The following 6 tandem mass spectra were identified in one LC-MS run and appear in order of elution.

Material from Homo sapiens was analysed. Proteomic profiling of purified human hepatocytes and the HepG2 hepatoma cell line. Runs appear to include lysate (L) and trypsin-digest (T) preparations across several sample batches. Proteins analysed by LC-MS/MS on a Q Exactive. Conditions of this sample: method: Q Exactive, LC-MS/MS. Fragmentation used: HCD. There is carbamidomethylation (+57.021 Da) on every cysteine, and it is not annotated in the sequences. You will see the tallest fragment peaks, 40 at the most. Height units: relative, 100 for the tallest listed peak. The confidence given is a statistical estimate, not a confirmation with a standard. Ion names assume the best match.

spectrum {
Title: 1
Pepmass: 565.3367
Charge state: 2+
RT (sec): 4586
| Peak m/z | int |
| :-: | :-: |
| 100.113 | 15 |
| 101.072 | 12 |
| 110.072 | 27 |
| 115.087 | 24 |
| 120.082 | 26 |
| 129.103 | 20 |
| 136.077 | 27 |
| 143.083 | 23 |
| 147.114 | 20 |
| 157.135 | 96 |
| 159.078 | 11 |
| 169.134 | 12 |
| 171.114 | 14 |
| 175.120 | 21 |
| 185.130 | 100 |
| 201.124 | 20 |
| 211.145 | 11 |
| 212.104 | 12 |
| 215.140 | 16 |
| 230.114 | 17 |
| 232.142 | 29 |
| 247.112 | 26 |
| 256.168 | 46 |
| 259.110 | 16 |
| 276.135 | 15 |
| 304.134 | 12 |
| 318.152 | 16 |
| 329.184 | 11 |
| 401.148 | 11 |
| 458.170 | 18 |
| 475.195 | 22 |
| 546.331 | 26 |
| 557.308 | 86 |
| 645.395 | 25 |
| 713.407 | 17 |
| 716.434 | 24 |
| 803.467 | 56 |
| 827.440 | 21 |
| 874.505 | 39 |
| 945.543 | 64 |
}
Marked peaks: 185.130 [b(2)] | 157.135 [a(2)] | 945.543 [y(10)] | 803.467 [y(8)] | 256.168 [b(3)] | 874.505 [y(9)] | 546.331 [y(5)] | 645.395 [y(6)] | 115.087 [internal AA-28] | 716.434 [y(7)] | 143.083 [internal AA] | 147.114 [y(1)] | 201.124 [y(2)-17] | 129.103 [y(1)-18] | 230.114 [internal TQ] | 171.114 [internal AV] | 212.104 [internal TQ-18] | 101.072 [immonium Q] | 159.078 [internal AS] | 329.184 [internal VTQ]
Candidate sequences:
* ALAASAVTQVAK - 99%

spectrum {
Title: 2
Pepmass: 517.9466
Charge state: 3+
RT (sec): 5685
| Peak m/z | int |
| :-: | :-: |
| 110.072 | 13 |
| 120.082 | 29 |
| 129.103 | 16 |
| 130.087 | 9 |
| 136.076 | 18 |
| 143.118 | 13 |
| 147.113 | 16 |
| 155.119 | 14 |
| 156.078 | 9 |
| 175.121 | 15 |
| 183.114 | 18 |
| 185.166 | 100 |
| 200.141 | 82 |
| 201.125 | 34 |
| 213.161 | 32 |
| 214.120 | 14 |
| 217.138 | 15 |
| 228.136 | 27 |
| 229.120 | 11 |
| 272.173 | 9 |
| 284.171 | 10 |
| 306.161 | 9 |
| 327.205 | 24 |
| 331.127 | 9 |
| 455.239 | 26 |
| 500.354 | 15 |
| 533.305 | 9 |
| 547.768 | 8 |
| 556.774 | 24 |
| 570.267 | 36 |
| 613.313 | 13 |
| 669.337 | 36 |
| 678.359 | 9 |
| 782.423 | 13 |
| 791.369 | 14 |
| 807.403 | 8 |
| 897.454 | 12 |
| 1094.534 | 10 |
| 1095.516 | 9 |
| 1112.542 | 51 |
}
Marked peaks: 185.166 [a(2)] | 200.141 [internal NI-28] | 1112.542 [y(11)] | 669.337 [y(6)] | 570.267 [y(5)] | 201.125 [internal DI-28] | 213.161 [b(2)] | 228.136 [internal NI] | 455.239 [y(4)] | 327.205 [b(3)] | 556.774 [y(11)^2] | 129.103 [y(1)-18] | 147.113 [y(1)] | 214.120 [internal VN] | 782.423 [y(7)] | 613.313 [y(12)^2] | 110.072 [immonium H] | 897.454 [y(8)] | 229.120 [internal DI] | 284.171 [y(2)] | 1094.534 [y(11)-18] | 331.127 [internal GGTD] | 130.087 [y(1)-17] | 1095.516 [y(11)-17] | 547.768 [y(11)-18^2]
Candidate sequences:
* LVNIGGTDIVDGNHK - 99%

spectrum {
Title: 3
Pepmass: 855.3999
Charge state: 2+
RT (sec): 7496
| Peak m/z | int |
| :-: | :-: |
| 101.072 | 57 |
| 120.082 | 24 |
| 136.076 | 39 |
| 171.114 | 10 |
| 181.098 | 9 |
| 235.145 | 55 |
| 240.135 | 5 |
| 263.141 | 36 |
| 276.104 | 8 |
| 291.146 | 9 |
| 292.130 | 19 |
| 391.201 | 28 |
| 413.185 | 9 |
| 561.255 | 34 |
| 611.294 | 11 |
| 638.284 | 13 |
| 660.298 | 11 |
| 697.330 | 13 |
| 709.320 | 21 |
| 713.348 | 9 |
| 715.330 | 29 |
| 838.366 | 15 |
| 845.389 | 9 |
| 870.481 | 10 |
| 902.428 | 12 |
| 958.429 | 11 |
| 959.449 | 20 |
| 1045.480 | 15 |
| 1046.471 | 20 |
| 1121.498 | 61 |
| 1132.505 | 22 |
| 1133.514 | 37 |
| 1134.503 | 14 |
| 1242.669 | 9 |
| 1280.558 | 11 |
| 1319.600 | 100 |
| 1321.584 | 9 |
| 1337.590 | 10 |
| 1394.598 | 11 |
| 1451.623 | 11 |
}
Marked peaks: 1319.600 [y(12)] | 1121.498 [y(10)] | 101.072 [immonium Q] | 235.145 [a(2)] | 136.076 [immonium Y] | 263.141 [b(2)] | 561.255 [y(10)^2] | 715.330 [y(13)-18^2] | 391.201 [b(3)] | 709.320 [y(7)] | 292.130 [internal YQ] | 838.366 [y(8)] | 638.284 [y(6)] | 660.298 [y(12)^2] | 413.185 [internal PWE]
Candidate sequences:
* VYQPTPWEAASDSMK - 90%

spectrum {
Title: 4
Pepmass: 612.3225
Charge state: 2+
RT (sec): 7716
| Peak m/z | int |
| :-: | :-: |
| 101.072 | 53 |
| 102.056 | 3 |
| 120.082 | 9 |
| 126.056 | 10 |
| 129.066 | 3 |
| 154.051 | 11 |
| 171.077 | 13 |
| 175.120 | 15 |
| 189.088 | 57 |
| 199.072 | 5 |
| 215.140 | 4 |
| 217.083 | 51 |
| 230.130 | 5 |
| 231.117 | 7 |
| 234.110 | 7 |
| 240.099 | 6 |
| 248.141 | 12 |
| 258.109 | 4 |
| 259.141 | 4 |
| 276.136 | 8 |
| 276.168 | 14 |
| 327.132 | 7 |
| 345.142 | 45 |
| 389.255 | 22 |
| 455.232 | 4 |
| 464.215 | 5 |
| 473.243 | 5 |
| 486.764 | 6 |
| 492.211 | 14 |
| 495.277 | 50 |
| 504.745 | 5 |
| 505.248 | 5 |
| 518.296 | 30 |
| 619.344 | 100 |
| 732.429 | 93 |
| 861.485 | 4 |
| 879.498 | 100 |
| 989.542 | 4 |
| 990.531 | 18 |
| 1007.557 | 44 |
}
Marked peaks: 619.344 [y(5)] | 879.498 [y(7)] | 732.429 [y(6)] | 189.088 [a(2)] | 101.072 [immonium Q] | 217.083 [b(2)] | 495.277 [y(8)-18^2] | 345.142 [b(3)] | 1007.557 [y(8)] | 518.296 [y(4)] | 389.255 [y(3)] | 990.531 [y(8)-17] | 175.120 [y(1)] | 276.168 [y(2)] | 492.211 [b(4)] | 248.141 [internal QF-28] | 120.082 [immonium F] | 276.136 [internal QF] | 327.132 [b(3)-18] | 240.099 [internal EQ-18] | 464.215 [a(4)] | 199.072 [b(2)-18] | 259.141 [y(2)-17] | 861.485 [y(7)-18] | 215.140 [internal LT] | 989.542 [y(8)-18] | 258.109 [internal EQ] | 102.056 [immonium E]
Candidate sequences:
* SEQFLTELTR - 99%

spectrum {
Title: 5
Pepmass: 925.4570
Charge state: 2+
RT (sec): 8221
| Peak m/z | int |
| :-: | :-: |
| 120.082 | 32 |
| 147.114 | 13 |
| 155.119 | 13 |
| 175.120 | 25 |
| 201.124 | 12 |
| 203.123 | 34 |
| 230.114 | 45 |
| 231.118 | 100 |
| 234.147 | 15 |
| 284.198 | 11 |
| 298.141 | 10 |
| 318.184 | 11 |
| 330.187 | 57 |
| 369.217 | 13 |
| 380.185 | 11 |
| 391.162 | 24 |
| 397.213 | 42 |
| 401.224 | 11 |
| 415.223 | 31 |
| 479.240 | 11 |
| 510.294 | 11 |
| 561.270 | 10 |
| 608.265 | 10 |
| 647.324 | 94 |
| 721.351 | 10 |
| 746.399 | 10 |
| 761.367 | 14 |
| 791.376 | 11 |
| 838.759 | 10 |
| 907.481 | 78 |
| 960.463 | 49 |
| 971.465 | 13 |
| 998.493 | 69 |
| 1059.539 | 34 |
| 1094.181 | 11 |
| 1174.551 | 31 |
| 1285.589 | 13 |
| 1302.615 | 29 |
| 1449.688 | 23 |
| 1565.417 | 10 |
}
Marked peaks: 231.118 [b(2)] | 647.324 [y(6)] | 330.187 [b(3)] | 960.463 [y(9)] | 203.123 [a(2)] | 1059.539 [y(10)] | 120.082 [immonium F] | 1174.551 [y(11)] | 1302.615 [y(12)] | 391.162 [internal FQD] | 1449.688 [y(13)] | 234.147 [y(2)] | 761.367 [y(7)] | 1285.589 [y(12)-17] | 147.114 [y(1)] | 401.224 [b(4)] | 318.184 [internal VAF] | 791.376 [b(7)]
Candidate sequences:
* VMVAFQDVAQNPANMSK - 99%

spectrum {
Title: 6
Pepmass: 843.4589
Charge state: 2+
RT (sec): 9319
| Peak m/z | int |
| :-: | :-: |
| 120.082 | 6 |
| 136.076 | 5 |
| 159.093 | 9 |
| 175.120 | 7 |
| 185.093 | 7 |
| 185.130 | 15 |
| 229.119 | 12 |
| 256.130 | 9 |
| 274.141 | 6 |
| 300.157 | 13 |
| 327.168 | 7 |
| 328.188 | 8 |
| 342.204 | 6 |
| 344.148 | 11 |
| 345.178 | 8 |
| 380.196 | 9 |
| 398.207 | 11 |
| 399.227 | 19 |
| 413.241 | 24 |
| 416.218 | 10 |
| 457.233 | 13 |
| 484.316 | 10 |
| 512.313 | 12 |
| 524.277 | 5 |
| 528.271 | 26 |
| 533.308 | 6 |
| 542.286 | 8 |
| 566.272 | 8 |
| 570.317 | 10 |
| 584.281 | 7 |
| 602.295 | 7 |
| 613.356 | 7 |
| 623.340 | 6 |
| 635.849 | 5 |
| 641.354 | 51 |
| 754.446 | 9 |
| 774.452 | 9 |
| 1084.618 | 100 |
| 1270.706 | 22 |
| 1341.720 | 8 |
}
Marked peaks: 1084.618 [y(11)] | 1270.706 [y(12)] | 398.207 [b(5)-18] | 416.218 [b(5)] | 774.452 [y(8)] | 159.093 [immonium W] | 256.130 [b(3)-18] | 345.178 [b(4)] | 1341.720 [y(13)] | 584.281 [b(6)-18] | 185.093 [b(2)-18] | 602.295 [b(6)] | 327.168 [b(4)-18] | 175.120 [y(1)] | 274.141 [b(3)] | 533.308 [y(5)] | 635.849 [y(12)^2]
Candidate sequences:
* TTAAAWPNVAAVSITGR - 90%